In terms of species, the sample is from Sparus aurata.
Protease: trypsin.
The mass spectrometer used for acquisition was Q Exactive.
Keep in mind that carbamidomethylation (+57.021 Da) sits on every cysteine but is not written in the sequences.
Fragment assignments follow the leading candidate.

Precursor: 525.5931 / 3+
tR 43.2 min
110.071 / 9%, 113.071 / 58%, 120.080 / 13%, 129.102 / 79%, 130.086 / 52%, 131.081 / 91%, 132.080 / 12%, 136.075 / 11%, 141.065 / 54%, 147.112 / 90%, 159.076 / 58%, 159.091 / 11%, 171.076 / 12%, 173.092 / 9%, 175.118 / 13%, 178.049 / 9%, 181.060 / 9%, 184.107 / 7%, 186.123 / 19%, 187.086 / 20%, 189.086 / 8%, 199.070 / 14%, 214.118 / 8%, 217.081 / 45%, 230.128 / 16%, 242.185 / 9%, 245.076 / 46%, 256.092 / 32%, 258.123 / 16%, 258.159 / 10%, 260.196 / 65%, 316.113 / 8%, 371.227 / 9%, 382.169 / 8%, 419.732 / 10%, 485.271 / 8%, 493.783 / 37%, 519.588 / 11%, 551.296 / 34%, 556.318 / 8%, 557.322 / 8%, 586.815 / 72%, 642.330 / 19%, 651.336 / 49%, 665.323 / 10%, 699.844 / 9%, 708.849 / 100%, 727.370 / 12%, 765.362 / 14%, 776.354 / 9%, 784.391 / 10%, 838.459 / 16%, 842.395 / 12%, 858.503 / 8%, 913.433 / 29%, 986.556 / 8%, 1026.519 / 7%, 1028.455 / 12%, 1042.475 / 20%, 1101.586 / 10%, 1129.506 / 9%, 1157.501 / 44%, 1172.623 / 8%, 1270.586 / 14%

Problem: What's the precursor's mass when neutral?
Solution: It is 1573.757 Da, since (m/z − 1.00728) × 3 gives that value.

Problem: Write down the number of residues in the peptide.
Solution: Number of residues: 14.

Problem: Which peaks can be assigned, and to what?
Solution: 147.11 y(1); 260.20 y(2); 858.50 y(7); 986.56 y(8); 493.78 y(8)^2+; 1101.59 y(9); 551.30 y(9)^2+; 1172.62 y(10); 586.82 y(10)^2+; 651.34 y(11)^2+; 708.85 y(12)^2+; 159.08 b(2); 129.10 y(1)-H2O; 130.09 y(1)-NH3; 242.19 y(2)-H2O; 371.23 y(3)-H2O; 485.27 y(8)-NH3^2+; 642.33 y(11)-H2O^2+; 699.84 y(12)-H2O^2+; 141.07 b(2)-H2O; 256.09 b(3)-H2O; 131.08 a(2); 519.59 prec-H2O^3+; 189.09 internal TD-CO; 199.07 internal TD-H2O; 217.08 internal TD; 245.08 internal DE; 316.11 internal DEA

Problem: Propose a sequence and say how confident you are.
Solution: GTDEADQARLEELK 0.99